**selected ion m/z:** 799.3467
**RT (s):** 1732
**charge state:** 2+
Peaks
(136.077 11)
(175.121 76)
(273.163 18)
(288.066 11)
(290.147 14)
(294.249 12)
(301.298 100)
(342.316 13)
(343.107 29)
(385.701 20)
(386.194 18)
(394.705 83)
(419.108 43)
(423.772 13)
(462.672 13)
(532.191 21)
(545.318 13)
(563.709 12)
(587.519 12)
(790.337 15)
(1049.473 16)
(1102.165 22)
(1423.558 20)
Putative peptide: C[Pyro-carbamidomethyl]SGMLYDQDRVDR
Est. probability: 0.70
Measured neutral mass: 1596.679 Da
Peak assignments: 136.077: immonium Y, 175.121: y_1, 288.066: b_3, 290.147: y_2, 385.701: y_6-H2O++, 386.194: y_6-NH3++, 394.705: y_6++, 419.108: b_4, 532.191: b_5, 545.318: y_4, 790.337: p-H2O++, 1049.473: y_8-NH3, 1423.558: b_12

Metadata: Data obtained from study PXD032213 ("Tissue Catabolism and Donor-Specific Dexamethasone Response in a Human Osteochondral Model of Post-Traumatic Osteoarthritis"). The biological material was derived from Homo sapiens. Experimental condition: material: explant culture medium; clinical group: normal (Collins grade 0-1); treatment: no treatment; time: pooled medium days 3-21; medium: low-glucose phenol red-free DMEM. Proteins were digested with trypsin. Fragmentation by HCD; spectra measured on Q Exactive HF-X.